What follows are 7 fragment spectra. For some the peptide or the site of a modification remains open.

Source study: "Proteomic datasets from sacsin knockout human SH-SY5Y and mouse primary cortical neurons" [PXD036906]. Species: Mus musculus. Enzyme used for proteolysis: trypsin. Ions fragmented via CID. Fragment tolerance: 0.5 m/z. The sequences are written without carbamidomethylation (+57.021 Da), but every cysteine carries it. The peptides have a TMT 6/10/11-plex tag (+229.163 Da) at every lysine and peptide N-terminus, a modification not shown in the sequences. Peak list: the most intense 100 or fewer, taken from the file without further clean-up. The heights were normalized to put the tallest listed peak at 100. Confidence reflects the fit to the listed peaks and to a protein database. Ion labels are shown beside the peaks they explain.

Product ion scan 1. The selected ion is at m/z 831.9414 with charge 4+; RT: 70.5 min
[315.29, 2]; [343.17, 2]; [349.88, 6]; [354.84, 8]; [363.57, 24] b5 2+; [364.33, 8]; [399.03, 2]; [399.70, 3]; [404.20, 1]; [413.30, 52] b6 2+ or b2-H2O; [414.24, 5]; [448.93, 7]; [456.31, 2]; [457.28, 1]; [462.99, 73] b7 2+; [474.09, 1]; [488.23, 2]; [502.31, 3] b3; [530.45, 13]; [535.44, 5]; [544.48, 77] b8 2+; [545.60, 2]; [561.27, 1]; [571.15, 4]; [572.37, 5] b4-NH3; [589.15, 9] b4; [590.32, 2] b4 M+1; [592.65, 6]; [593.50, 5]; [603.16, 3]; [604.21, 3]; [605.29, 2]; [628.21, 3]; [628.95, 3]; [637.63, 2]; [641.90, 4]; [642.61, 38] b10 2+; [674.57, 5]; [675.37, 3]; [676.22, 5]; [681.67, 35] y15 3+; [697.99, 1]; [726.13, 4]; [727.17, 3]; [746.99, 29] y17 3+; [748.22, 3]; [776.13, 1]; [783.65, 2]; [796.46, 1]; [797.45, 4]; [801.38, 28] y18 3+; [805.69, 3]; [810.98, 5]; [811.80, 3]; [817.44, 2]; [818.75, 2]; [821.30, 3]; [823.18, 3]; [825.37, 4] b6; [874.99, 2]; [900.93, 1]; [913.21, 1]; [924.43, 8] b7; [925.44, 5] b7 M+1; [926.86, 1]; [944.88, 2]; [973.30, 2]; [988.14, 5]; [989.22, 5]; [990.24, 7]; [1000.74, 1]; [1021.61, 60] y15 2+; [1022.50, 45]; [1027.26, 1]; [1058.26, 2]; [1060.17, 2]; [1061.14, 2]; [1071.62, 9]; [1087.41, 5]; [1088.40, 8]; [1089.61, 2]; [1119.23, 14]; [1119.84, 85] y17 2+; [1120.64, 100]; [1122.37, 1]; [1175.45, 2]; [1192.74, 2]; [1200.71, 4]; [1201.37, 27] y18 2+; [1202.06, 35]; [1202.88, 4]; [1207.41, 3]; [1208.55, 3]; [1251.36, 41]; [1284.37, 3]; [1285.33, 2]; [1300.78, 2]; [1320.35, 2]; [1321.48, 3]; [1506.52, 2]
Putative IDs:
#1 SNASHVVYPVPGNLEEEEWVRPVMK, 0.99
Calculated mass: 3323.7378 Da
Share of listed intensity explained: 54%
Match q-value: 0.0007

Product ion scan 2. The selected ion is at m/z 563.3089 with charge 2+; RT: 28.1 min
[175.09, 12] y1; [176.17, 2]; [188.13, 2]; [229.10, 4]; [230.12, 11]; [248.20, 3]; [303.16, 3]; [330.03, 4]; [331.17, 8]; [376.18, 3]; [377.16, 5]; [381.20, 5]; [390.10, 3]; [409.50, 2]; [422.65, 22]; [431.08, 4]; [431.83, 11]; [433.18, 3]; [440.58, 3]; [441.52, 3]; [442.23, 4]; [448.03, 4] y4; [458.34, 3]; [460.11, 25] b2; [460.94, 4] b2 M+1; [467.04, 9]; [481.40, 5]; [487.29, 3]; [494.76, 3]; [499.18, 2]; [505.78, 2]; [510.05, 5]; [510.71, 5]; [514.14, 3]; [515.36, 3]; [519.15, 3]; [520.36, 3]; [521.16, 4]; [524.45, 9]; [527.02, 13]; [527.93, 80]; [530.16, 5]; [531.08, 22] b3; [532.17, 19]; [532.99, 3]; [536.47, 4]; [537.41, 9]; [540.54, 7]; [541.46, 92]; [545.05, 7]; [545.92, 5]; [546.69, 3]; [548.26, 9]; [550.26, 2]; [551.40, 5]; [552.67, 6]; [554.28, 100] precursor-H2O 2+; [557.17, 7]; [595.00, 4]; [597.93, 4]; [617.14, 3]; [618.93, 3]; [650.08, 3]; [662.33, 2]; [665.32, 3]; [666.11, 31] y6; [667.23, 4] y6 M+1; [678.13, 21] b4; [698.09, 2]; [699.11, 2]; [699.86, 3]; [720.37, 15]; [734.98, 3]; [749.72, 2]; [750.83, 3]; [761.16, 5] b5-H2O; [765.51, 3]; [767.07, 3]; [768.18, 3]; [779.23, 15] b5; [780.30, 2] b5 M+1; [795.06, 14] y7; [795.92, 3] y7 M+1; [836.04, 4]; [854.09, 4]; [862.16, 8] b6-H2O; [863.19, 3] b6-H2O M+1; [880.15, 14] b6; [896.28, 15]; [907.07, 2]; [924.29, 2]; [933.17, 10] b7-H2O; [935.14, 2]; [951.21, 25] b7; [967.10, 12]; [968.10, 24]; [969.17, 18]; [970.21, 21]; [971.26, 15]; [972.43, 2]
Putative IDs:
#1 TEAFTTAR, 0.99
Calculated mass: 1124.6029 Da
Share of listed intensity explained: 34%
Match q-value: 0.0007

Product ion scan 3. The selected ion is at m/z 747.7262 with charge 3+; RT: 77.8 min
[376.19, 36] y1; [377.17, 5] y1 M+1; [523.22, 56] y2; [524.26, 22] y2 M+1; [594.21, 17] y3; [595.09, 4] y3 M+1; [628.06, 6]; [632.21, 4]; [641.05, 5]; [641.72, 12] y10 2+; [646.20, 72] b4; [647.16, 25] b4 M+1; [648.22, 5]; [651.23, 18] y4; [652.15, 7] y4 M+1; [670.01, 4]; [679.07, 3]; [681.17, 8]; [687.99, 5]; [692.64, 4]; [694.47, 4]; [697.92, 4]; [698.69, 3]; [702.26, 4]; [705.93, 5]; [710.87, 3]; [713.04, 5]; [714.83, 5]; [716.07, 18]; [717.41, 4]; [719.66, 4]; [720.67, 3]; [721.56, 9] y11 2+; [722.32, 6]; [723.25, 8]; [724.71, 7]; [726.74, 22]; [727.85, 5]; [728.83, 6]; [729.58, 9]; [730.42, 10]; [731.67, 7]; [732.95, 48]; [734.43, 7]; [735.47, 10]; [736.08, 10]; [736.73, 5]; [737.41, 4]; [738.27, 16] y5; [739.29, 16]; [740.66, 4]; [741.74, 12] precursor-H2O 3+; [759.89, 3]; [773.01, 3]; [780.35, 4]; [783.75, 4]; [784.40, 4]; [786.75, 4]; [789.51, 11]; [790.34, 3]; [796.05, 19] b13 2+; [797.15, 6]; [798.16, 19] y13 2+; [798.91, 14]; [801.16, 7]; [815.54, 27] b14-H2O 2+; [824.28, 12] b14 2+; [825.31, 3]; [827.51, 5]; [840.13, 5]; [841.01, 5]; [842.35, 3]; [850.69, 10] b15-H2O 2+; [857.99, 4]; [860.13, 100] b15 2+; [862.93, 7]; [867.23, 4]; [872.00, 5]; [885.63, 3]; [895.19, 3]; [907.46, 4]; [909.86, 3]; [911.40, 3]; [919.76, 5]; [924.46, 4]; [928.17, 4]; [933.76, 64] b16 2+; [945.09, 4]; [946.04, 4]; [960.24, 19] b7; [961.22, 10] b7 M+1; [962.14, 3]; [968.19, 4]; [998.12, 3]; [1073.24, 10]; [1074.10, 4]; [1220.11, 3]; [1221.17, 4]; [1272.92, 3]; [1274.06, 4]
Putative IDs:
#1 LFGVPGCPSETESGAFK, 0.99
Calculated mass: 2240.1553 Da
Share of listed intensity explained: 56%
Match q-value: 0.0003

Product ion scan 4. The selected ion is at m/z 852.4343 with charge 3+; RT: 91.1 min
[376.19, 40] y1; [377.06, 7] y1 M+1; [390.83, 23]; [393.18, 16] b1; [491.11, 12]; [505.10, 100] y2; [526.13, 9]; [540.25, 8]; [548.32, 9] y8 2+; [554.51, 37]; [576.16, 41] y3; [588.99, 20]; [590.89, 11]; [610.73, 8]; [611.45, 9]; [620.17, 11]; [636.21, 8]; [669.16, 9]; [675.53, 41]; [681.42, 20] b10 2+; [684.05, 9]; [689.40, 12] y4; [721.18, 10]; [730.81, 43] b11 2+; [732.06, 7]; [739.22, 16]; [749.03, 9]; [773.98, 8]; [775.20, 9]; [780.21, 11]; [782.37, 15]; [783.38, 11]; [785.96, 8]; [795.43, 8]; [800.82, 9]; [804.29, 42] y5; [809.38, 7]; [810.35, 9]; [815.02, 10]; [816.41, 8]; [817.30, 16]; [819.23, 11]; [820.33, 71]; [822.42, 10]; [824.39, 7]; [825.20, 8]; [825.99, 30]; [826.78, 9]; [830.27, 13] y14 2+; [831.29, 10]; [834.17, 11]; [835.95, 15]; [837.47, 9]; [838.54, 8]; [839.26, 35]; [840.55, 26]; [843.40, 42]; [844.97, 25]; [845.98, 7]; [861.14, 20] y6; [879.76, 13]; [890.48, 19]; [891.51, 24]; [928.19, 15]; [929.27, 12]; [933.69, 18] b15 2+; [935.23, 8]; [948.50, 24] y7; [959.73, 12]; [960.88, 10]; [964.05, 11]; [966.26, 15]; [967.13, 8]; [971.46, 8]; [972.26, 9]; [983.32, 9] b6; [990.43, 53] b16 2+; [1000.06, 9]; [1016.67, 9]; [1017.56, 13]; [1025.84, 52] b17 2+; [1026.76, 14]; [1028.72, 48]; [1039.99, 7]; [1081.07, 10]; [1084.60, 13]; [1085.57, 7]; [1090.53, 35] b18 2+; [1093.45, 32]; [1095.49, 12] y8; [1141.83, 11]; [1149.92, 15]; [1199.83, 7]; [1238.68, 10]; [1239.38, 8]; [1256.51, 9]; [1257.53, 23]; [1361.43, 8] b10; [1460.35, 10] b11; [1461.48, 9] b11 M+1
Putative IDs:
#1 YPVFCSGTGYVFSGDLAEK, 0.99
Calculated mass: 2554.2820 Da
Share of listed intensity explained: 34%
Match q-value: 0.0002

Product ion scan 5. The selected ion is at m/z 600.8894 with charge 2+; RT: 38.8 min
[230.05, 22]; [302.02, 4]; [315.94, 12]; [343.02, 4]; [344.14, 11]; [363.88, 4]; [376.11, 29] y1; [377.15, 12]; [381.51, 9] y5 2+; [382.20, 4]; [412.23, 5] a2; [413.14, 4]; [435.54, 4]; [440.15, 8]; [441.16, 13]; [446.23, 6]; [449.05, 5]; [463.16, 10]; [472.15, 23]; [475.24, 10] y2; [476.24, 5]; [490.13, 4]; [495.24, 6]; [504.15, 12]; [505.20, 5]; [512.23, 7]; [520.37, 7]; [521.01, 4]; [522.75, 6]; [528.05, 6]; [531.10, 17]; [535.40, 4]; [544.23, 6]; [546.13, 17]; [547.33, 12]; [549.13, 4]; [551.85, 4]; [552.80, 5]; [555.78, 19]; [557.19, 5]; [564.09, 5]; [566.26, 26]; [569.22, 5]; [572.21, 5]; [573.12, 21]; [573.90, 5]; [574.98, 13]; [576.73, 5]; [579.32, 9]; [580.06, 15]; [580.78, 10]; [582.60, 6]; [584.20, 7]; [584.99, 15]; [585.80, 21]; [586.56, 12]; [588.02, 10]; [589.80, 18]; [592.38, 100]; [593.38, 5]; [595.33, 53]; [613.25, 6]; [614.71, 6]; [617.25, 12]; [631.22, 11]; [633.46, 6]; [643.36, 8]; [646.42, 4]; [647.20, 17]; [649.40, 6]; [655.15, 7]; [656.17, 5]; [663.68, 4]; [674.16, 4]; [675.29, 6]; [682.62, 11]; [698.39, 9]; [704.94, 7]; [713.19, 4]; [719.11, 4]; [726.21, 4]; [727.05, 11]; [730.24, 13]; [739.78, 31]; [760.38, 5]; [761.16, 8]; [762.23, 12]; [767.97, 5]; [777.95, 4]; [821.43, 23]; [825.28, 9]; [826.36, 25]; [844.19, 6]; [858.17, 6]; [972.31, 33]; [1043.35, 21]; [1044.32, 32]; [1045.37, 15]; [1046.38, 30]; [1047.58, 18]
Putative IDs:
#1 PLSQAVK, 0.55

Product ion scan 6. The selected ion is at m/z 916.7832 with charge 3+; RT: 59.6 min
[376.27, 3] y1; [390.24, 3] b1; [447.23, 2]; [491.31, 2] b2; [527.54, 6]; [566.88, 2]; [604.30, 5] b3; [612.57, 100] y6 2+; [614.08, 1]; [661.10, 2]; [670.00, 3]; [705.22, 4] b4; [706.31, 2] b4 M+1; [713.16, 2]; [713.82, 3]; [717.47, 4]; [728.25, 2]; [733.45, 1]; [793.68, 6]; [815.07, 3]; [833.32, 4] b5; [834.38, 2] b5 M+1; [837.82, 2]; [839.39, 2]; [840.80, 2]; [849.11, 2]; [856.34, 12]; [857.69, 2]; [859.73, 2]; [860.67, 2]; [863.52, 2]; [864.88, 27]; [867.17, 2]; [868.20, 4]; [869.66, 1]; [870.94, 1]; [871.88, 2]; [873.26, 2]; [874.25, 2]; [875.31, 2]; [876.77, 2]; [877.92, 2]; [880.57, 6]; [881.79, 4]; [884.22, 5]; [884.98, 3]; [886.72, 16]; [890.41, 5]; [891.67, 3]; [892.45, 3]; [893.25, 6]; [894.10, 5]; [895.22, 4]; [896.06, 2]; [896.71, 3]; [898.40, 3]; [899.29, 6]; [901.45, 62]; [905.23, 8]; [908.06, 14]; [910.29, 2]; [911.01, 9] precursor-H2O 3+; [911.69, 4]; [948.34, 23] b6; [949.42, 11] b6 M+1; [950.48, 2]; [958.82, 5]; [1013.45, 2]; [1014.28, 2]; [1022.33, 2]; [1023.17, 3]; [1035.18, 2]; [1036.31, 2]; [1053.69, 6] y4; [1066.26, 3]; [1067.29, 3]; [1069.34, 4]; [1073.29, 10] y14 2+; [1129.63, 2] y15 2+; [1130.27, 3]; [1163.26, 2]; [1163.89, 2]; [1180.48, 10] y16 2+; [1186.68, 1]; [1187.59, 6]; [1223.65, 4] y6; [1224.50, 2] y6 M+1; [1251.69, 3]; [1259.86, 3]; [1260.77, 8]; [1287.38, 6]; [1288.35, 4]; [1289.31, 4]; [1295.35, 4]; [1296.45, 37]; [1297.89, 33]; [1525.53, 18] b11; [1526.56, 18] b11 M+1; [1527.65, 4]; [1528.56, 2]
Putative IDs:
#1 CTLTQDSQCSDGLCCKK, 0.99
Calculated mass: 2747.3319 Da
Share of listed intensity explained: 36%
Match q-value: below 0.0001

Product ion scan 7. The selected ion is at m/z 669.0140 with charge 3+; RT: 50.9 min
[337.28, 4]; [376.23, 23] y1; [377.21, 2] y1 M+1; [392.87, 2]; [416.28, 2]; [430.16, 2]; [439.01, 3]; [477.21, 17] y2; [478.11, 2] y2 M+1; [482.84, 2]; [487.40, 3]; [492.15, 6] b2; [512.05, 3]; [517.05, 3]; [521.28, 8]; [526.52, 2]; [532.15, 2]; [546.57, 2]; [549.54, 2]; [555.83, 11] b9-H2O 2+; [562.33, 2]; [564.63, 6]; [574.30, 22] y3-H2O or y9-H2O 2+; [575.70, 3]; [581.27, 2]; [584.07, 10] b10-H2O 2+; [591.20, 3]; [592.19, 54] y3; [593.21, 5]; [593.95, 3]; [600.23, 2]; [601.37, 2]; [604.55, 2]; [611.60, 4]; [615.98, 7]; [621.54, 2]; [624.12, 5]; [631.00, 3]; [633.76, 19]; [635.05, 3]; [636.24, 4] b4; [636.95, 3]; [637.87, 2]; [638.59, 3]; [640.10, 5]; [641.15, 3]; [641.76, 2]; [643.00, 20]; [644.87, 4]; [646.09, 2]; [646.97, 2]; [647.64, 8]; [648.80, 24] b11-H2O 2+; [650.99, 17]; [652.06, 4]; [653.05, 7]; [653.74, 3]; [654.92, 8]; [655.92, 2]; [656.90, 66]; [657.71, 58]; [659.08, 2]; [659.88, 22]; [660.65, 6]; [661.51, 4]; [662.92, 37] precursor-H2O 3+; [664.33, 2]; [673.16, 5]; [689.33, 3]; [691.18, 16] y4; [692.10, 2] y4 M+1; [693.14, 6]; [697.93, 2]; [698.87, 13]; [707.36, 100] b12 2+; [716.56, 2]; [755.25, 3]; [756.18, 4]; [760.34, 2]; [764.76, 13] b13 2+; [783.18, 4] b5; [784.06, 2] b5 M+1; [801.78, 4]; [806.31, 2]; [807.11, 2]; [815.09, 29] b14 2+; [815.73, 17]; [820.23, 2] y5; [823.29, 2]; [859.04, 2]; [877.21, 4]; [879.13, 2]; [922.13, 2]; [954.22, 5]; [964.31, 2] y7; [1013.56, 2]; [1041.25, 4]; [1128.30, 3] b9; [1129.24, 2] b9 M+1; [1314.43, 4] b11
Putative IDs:
#1 YVGSFGNSSGEVDTK, 0.99
Calculated mass: 2004.0206 Da
Share of listed intensity explained: 46%
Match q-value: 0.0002